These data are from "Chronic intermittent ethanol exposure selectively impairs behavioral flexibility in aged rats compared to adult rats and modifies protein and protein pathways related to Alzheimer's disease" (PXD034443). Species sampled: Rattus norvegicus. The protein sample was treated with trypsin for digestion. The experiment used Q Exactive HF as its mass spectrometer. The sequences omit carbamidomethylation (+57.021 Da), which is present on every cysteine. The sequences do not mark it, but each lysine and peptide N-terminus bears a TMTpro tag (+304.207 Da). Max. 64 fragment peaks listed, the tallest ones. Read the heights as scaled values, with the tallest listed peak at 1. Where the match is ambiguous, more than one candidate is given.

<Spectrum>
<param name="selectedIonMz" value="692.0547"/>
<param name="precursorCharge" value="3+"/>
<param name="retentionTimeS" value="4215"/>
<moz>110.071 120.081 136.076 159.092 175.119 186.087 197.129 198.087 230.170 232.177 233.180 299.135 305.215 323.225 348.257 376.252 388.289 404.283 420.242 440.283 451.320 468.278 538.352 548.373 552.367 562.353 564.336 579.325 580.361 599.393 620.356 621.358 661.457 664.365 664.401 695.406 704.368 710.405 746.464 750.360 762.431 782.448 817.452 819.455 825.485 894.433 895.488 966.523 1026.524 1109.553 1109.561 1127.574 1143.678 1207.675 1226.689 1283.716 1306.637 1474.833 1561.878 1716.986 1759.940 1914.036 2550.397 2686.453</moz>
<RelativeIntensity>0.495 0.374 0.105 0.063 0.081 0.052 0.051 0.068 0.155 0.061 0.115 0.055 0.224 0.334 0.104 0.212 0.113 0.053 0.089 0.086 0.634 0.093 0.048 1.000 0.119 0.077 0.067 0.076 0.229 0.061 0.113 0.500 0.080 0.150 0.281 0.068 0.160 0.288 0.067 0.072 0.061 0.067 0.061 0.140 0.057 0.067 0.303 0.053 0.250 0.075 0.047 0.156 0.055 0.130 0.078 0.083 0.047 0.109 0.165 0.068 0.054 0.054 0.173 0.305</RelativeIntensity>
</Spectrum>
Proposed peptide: YLEANMTQSALPK, 0.99
Modifications: only the fixed ones
Theoretical neutral mass: 2073.1426 Da
Precursor error: -0.1 ppm
Explained intensity: 34%
Taxon: Rattus norvegicus
Measured neutral mass: 2073.142 Da
Order not fixed by the main ion series: L2-E3, A4-N5, Q8-A10
Peak labels:
136.076,immonium Y
305.215,whole tag
440.283,a1
451.320,y1
468.278,b1
548.373,y2
661.457,y3
710.405,b3
895.488,b5
1026.524,b6
1109.561,b7-H2O
1127.574,b7